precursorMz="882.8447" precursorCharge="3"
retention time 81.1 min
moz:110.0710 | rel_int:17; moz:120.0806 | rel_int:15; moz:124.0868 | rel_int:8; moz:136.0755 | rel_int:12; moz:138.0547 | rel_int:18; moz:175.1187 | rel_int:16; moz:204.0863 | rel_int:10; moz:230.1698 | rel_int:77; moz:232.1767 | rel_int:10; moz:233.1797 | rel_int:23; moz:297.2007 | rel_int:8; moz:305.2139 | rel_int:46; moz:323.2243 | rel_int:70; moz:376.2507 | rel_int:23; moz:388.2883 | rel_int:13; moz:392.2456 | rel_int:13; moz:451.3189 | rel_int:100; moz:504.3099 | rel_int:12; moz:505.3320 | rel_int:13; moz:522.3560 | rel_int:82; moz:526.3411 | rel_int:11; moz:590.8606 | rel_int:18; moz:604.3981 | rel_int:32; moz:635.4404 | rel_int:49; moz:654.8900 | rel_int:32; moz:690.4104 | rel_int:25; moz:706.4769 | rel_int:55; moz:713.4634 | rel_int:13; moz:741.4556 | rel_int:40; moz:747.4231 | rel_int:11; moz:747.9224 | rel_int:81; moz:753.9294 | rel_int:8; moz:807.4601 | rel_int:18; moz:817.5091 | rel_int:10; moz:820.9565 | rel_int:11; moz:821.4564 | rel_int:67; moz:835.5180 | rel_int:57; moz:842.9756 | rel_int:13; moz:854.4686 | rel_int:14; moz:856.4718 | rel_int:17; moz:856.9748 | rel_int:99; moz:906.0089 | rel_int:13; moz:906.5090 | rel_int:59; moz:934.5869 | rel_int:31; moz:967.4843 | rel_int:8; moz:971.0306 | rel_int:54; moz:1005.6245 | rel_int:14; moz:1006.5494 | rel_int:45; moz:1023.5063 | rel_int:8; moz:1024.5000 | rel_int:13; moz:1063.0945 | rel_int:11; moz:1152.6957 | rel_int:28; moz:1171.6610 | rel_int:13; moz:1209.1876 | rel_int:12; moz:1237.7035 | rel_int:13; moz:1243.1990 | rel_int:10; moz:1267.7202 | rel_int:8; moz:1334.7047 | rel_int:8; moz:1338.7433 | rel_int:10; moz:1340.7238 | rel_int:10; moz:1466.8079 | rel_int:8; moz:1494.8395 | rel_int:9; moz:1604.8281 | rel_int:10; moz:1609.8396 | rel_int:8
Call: (tmtpro)-AQTK(tmtpro)E(me)QADFAVEALAK(tmtpro) [0.75]
Identified fragments: y1 at 451.3189, y2 at 522.3560, y3 at 635.4404, y4 at 706.4769, y5 at 835.5180, y6 at 934.5869, y7 at 1005.6245, y8 at 1152.6957, y9 at 1267.7202, y11 at 1466.8079, b1 at 376.2507, b2 at 504.3099, b5++ at 590.8606, b6++ at 654.8900, b7++ at 690.4104, b8 at 1494.8395, b8++ at 747.9224, b9++ at 821.4564, b10++ at 856.9748, b11++ at 906.5090, b12++ at 971.0306, b13++ at 1006.5494, b14++ at 1063.0945, y2-NH3 at 505.3320, y5-H2O at 817.5091, F immonium at 120.0806, cleaved tag at 305.2139

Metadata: Sample origin: Homo sapiens. The protein sample was treated with trypsin for digestion. Acquisition details: instrument Orbitrap Exploris 480, fragmentation HCD.